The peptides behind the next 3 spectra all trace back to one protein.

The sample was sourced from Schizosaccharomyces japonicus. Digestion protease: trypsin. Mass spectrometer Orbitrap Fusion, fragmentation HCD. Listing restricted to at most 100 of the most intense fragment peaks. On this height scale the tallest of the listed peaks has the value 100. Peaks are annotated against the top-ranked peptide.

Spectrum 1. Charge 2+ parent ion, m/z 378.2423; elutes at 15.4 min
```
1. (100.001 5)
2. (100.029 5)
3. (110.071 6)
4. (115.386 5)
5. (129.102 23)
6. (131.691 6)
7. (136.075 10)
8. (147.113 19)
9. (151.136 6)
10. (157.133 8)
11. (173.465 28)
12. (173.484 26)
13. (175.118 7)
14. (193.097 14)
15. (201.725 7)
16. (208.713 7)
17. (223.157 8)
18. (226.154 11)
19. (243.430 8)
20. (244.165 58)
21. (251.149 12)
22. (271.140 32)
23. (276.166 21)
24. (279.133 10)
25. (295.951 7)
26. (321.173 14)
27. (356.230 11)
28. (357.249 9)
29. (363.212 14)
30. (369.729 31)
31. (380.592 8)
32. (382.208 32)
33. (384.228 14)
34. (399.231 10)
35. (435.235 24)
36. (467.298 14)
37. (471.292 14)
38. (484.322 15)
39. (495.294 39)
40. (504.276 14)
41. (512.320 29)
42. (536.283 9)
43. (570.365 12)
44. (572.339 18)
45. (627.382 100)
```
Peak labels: 129.102: y1-H2O | 147.113: y1 | 226.154: y2-H2O | 244.165: y2 | 271.140: GVN internal | 357.249: y3 | 369.729: prec-NH3(2+) | 382.208: b4-NH3 | 399.231: b4 | 471.292: y4 | 484.322: a5 | 495.294: b5-NH3 | 512.320: b5 | 570.365: y5 | 627.382: y6
Proposed peptides:
1) KGVNLPK: 99%

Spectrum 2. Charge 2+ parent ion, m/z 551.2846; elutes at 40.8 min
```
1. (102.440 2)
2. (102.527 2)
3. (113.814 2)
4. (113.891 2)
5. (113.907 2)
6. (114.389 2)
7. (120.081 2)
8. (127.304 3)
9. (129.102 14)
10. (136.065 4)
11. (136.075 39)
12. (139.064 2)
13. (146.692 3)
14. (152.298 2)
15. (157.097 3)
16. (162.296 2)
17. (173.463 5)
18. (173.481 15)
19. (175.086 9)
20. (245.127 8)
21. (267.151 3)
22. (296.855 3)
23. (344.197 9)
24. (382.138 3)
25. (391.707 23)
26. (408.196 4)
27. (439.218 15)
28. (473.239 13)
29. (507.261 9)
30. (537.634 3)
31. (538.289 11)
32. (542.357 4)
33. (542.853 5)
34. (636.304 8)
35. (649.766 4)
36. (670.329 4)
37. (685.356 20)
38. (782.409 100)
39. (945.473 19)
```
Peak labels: 120.081: imm. F | 129.102: a2 | 136.075: imm. Y | 157.097: b2 | 245.127: PF internal | 344.197: PFV internal | 391.707: y6(2+) | 439.218: y3 | 473.239: y7(2+) | 507.261: VYPF internal | 538.289: y4 | 636.304: PFVYE internal | 685.356: y5 | 782.409: y6 | 945.473: y7
Proposed peptides:
1) GVYPFVYEK: 99%

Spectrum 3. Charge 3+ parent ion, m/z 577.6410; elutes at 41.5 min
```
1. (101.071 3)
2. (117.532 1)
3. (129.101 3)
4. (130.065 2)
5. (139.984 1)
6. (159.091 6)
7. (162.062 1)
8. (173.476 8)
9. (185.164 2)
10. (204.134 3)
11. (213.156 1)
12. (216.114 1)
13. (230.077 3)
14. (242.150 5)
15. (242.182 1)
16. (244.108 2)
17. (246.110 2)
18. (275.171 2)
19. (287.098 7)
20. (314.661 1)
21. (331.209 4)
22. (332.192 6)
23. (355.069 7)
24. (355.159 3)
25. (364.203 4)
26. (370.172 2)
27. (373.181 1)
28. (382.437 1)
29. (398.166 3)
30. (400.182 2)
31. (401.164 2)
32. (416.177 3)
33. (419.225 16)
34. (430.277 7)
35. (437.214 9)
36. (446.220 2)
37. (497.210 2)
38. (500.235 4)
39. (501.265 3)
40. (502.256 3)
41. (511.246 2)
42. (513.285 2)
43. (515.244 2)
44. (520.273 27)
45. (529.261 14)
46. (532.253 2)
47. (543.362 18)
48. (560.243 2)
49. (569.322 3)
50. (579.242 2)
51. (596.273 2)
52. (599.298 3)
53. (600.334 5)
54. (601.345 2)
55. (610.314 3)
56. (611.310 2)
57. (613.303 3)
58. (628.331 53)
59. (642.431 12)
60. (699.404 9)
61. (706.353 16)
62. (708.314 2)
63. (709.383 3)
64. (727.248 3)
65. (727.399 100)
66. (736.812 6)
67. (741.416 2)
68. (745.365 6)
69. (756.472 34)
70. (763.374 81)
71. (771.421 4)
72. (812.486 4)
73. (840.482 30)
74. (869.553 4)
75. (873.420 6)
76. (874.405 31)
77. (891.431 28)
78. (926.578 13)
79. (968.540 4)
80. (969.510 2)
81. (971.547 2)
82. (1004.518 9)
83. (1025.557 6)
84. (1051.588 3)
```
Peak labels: 101.071: imm. Q | 129.101: y1-H2O | 159.091: imm. W | 204.134: y2 | 216.114: GW-CO internal | 242.150: IQ internal | 244.108: GW internal | 246.110: TSG internal | 275.171: y3 | 332.192: y4 | 364.203: b7(2+) | 373.181: y8-H2O(2+) | 398.166: b4-H2O | 401.164: GDDI internal | 416.177: b4 | 419.225: y5 | 437.214: y9-H2O(2+) | 446.220: y9(2+) | 501.265: a5 | 511.246: b5-H2O | 513.285: b10(2+) | 520.273: y6 | 529.261: b5 | 600.334: a6 | 610.314: b6-H2O | 628.331: b6 | 699.404: a7 | 706.353: y7 | 709.383: b7-H2O | 727.399: b7 | 745.365: y8-H2O | 763.374: y8 | 812.486: a8 | 840.482: b8 | 873.420: y9-H2O | 874.405: y9-NH3 | 891.431: y9 | 968.540: b9 | 1004.518: y10 | 1025.557: b10
Proposed peptides:
1) KGDDIVVIQGWTSGAGK: 99%
Probable co-eluting peptide: DNGLNVIVGVR [z=2] - 230.077: b2 | 287.098: b3 | 331.209: y3 | 400.182: b4 | 430.277: y4 | 543.362: y5 | 642.431: y6 | 756.472: y7 | 869.553: y8 | 926.578: y9

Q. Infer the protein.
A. Pyruvate kinase (pyk1, B6K173).

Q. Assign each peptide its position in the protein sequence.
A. KGVNLPK (184-190), GVYPFVYEK (445-453), KGDDIVVIQGWTSGAGK (486-502).

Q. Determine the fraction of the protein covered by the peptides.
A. That is 33 of 511 residues, so 6%.